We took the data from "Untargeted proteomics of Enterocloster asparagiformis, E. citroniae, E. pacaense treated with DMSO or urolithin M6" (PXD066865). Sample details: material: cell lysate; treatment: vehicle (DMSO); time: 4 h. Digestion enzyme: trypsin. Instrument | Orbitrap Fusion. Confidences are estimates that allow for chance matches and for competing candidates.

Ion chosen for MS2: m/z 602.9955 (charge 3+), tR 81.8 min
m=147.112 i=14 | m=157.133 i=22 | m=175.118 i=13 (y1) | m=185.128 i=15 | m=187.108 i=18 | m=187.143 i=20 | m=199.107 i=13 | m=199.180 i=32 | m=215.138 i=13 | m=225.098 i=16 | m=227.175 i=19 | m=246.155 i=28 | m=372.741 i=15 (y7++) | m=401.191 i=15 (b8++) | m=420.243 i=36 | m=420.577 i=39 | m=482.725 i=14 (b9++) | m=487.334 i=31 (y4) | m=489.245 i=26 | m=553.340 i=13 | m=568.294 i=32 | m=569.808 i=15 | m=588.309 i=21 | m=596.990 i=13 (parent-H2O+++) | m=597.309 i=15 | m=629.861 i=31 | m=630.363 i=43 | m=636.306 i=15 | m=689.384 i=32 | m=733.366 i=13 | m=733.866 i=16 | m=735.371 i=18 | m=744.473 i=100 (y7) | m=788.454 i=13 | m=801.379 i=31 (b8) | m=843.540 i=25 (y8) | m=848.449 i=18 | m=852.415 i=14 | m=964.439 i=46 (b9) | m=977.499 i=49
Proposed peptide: TNDK(+58.01)AAAAYVGTVIAKR
Probability correct: 35%